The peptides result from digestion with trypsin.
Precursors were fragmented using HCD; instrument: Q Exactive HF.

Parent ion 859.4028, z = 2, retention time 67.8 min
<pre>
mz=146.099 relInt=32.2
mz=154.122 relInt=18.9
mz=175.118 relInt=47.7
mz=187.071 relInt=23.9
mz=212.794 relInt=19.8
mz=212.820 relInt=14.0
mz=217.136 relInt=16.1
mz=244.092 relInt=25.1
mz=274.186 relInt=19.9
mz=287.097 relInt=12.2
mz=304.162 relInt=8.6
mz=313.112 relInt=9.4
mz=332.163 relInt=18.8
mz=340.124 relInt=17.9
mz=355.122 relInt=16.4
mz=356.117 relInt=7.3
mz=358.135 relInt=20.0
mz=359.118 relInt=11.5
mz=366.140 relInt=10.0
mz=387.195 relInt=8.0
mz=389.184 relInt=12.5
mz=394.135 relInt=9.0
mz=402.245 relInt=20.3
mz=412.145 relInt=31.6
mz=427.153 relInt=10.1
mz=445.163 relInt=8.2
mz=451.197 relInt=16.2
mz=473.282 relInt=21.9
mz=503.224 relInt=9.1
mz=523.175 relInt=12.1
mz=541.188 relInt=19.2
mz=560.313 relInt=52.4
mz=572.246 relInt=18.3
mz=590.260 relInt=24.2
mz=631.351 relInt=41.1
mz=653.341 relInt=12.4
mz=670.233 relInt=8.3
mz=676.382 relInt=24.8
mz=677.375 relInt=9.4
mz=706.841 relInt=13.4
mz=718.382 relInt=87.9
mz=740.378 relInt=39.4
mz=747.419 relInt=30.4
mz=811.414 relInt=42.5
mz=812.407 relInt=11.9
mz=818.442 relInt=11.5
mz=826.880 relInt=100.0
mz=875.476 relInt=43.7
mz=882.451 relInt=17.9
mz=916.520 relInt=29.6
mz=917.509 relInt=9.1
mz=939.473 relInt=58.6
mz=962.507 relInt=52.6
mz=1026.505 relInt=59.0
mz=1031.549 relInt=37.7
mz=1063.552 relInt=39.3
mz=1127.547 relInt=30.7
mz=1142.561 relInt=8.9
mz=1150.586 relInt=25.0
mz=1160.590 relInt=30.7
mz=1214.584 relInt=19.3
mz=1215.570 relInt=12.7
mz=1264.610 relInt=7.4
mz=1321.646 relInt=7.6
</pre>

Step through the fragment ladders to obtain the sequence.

The precursor is at m/z 859.4028, its charge is 2+, and its neutral mass is 1716.791 Da.

From a start of water plus a proton (19.018), the y ions read from the C-terminal end:
y1 175.118: +156.100 = R
y2 274.186: +99.068 = V
y3 402.245: +128.059 = Q
y4 473.282: +71.037 = A
y5 560.313: +87.031 = S
y6 631.351: +71.038 = A
y7 718.382: +87.031 = S
y(n) 916.520: +198.138 = a gap consistent with V + V
y(n) 1031.549: +115.029 = D
y(n) 1160.590: +129.041 = E
From the last y ion up to MH+: 557.21 = an unread stretch

What the steps support is (557.21 Da)ED(198.138 Da)SASAQVR; they leave the rest open.

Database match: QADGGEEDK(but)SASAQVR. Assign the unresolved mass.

QADGGE weighs 557.208, for the gap of 557.21.
K(but) weighs 198.137, for the gap of 198.138.
Total: 1716.791 Da calculated, 1716.791 Da from the precursor.

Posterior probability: 0.90
Peak labels: y1+ = 175.118, int ADG = 244.092, y2+ = 274.186, b4-NH3+ = 355.122, int DGGE = 359.118, y3+ = 402.245, b5-NH3+ = 412.145, y4+ = 473.282, b6-NH3+ = 541.188, y5+ = 560.313, y6+ = 631.351, b7-NH3+ = 670.233, y7+ = 718.382, y8+ = 916.520, y9+ = 1031.549, y10+ = 1160.590